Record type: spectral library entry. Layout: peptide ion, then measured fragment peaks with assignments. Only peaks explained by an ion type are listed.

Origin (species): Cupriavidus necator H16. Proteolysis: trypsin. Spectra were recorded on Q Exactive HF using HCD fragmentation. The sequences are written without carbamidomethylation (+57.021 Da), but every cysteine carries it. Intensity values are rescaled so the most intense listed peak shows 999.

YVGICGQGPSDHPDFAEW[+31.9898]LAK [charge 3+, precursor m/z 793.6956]
171.113 35 int GI
200.140 23 y2-H2O
218.060 39 int CG
218.150 115 y2
235.144 999 a2
253.093 23 int DH
263.139 388 b2
274.122 22 int IC
320.161 451 b3
331.144 66 int GIC
331.234 47 y3
346.118 93 int CGQ
403.140 41 int CGQG
405.250 153 a4
433.245 37 b4
532.278 37 y4-NH3
549.303 67 y4
554.769 39 y9 2+
623.300 30 y10 2+
678.346 42 y5
749.383 45 y6
772.855 115 y13 2+
801.366 316 y14 2+
856.398 29 y15-H2O 2+
856.888 104 y15-NH3 2+
865.403 27 y15 2+
893.907 323 y16 2+
896.452 95 y7
964.913 63 y17-H2O 2+
965.410 135 y17-NH3 2+
973.921 562 y17 2+
1030.462 53 y18 2+
1049.970 43 y19-H2O 2+
1050.467 61 y19-NH3 2+
1058.974 505 y19 2+
1108.531 395 y9
1245.591 95 y10
1360.619 29 y11
1544.704 66 y13
1601.725 74 y14
Confidence in the match: 90%

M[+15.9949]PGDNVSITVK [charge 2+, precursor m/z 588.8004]
84.081 198 Imm-K-NH3
86.097 750 Imm-L/I
87.056 74 Imm-N
129.102 353 y1-H2O
130.086 242 y1-NH3
147.113 656 y1
155.082 53 int PG
173.129 84 int SI-CO
181.097 405 b2-CH4SO
197.129 53 int IT-H2O
201.124 148 int SI
215.139 83 int IT
217.101 144 a2
245.096 261 b2
246.182 281 y2
347.229 322 y3
353.145 52 b4-CH4SO
460.313 113 y4
483.222 50 int PGDNV
515.283 570 y10 2+
547.345 375 y5
556.802 999 precursor-CH4SO 2+
579.796 429 precursor-H2O 2+
630.257 55 b6
646.415 154 y6
699.277 62 b7-H2O
760.455 170 y7
766.372 68 b8-CH4SO
867.424 83 b9-CH4SO
875.490 111 y8
913.414 63 b9-H2O
932.506 464 y9
1029.560 263 y10
Confidence in the match: 99%

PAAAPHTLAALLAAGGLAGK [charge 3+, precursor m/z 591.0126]
129.102 84 y1-H2O
141.102 208 a2
147.113 72 y1
157.134 107 int LA-CO
169.097 258 b2
185.129 115 int LA
204.135 215 y2
235.119 94 int PH
240.134 115 b3
256.166 56 int LAA
273.145 152 b6 2+
275.171 294 y3
299.172 58 int AGGL
311.171 92 b4
314.664 224 b7-H2O 2+
323.669 368 b7 2+
371.208 134 b8-H2O 2+
380.211 216 b8 2+
415.730 680 b9 2+
445.276 113 y5
451.248 819 b10 2+
502.299 501 y6
507.791 313 b11 2+
545.283 73 b6
564.332 82 b12 2+
573.337 645 y7
644.373 999 y8
757.457 505 y9
830.453 140 b9
837.490 57 y19 2+
870.540 173 y10
901.489 474 b10
941.580 156 y11
1012.616 211 y12
1014.572 472 b11
1125.697 60 y13
1126.705 63 y13 iso1
1226.746 60 y14
Confidence in the match: 99%